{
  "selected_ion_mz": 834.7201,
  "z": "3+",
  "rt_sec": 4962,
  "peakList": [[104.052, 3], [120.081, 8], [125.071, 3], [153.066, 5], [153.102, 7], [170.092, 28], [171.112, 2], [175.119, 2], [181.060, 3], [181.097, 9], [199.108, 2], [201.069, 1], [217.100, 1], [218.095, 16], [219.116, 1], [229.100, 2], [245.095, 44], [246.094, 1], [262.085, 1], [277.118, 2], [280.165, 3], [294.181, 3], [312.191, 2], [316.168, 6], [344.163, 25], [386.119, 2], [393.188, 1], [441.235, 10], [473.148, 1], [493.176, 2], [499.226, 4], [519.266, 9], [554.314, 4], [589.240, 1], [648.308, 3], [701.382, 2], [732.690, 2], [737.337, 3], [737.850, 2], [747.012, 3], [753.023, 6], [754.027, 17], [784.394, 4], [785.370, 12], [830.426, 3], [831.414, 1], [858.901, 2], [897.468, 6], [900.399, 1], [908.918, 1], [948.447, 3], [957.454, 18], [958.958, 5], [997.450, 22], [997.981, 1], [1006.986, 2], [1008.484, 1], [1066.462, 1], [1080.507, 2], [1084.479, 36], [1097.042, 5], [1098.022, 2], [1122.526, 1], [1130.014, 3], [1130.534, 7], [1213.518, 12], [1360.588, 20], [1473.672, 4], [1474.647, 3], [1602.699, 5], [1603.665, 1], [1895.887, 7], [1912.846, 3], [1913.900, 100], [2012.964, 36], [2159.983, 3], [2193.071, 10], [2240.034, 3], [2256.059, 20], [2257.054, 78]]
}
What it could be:
1. NMPM(ox)VPTLELFESPDHEGWTR	likely
2. NM(ox)PMVPTLELFESPDHEGWTR	unlikely
Same sequence; the site is what is uncertain.
Organism: Drosophila melanogaster
Peak assignments, taking the likeliest candidate: y1 (175.119), y4 (519.266), y5 (648.308), y6 (785.370), y6^2 (393.188), y7 (900.399), y8 (997.450), y8^2 (499.226), y9 (1084.479), y10 (1213.518), y11 (1360.588), y12 (1473.672), y12^2 (737.337), y13 (1602.699), y15^2 (908.918), y16 (1913.900), y16^2 (957.454), y17 (2012.964), y17^2 (1006.986), y18 (2159.983), y18^2 (1080.507), y19 (2257.054), y19^3 (753.023), b2 (246.094), b5 (589.240), y9-18 (1066.462), y16-18 (1895.887), y16-18^2 (948.447), y17-18^2 (997.981), y19-17 (2240.034), b4-17 (473.148), a2 (218.095), int(PT-28) (171.112), int(PT-18) (181.097), int(PT) (199.108), int(PM(ox)-28) (217.100), int(MP) (229.100), int(PM(ox)) (245.095), int(FE) (277.118), int(PTL-18) (294.181), int(PTL) (312.191), int(PM(ox)V) (344.163), int(PTLE) (441.235), int(PTLEL) (554.314), int(PTLELF) (701.382), imm M (104.052), imm F (120.081)

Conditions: Sampled organism(s): Drosophila melanogaster. Conditions of this sample: strain: w1118; material: sperm from seminal vesicles; time: 7 days old; medium: cornmeal medium. Protein digestion was performed with trypsin. The instrument used was Q Exactive.